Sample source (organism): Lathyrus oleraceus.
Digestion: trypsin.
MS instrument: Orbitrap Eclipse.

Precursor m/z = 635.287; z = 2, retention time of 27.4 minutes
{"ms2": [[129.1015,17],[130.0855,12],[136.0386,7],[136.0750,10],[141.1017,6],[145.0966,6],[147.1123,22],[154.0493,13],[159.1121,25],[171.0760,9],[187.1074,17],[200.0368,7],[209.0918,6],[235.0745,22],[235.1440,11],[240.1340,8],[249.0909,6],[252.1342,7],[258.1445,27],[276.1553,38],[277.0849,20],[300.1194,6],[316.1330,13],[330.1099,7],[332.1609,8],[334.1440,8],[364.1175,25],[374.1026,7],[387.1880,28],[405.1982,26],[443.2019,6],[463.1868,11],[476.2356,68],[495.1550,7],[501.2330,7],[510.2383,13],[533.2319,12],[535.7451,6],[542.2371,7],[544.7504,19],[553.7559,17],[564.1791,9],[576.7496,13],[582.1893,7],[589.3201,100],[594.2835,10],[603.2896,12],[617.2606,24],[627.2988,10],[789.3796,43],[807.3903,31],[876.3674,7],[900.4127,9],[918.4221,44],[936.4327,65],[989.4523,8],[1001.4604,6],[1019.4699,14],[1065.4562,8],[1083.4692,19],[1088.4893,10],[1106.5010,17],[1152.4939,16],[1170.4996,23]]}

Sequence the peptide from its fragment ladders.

Taking the precursor at m/z 635.287 with its charge of 2+, we get a neutral mass of 1268.559 Da.

We read the y series from the C-terminus, starting from water plus a proton (19.018):
y1 147.1123: +128.0945 = K
y2 276.1553: +129.0430 = E
y3 405.1982: +129.0429 = E
y4 476.2356: +71.0374 = A
y5 589.3201: +113.0845 = L/I
y(n) 807.3903: +218.0702 = a gap that fits A + M(+15.99), or M + S (order open)
y(n) 936.4327: +129.0424 = E
y(n) 1083.4692: +147.0365 = M(+15.99)
y(n) 1170.4996: +87.0304 = S
From: last y ion; to: whole peptide (MH+); difference: 99.07 = V

In the b series, reading runs from the N-terminus and begins at a proton (1.007):
b2 187.1074: +186.1001 = a gap that fits S + V (order open)
b3 334.1440: +147.0366 = M(+15.99)
b4 463.1868: +129.0428 = E

Combined: VSM[Oxidation]E<218.0702>LAEEK. These steps give only the mass of each gap. Leu and Ile weigh the same, so both are written L.

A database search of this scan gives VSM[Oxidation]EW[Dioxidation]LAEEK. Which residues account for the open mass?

The gap of 218.0702 is W[Dioxidation], calculated 218.069.
Its calculated mass is 1268.559 Da, and the precursor gives 1268.559.

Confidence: fairly confident
What each peak is:
y1: 147.1123
y2: 276.1553
y3: 405.1982
y4: 476.2356
y5: 589.3201
y6: 807.3903
y7: 936.4327
y8: 1083.4692
y8(2+): 542.2371
y9: 1170.4996
b2: 187.1074
b3: 334.1440
b4: 463.1868
y1-H2O: 129.1015
y1-NH3: 130.0855
y2-H2O: 258.1445
y3-H2O: 387.1880
y6-H2O: 789.3796
y7-H2O: 918.4221
y8-CH4SO: 1019.4699
y8-H2O: 1065.4562
y8-CH4SO(2+): 510.2383
y8-H2O(2+): 533.2319
y9-CH4SO: 1106.5010
y9-H2O: 1152.4939
y9-H2O(2+): 576.7496
b3-H2O: 316.1330
b5-CH4SO: 617.2606
a2: 159.1121
parent-CH4SO(2+): 603.2896
SM[Oxidation] internal: 235.0745
M[Oxidation]E-CO internal: 249.0909
M[Oxidation]E internal: 277.0849
W[Dioxidation]L internal: 332.1609
SM[Oxidation]E internal: 364.1175
M[Oxidation]EW[Dioxidation] internal: 495.1550
SM[Oxidation]EW[Dioxidation] internal: 582.1893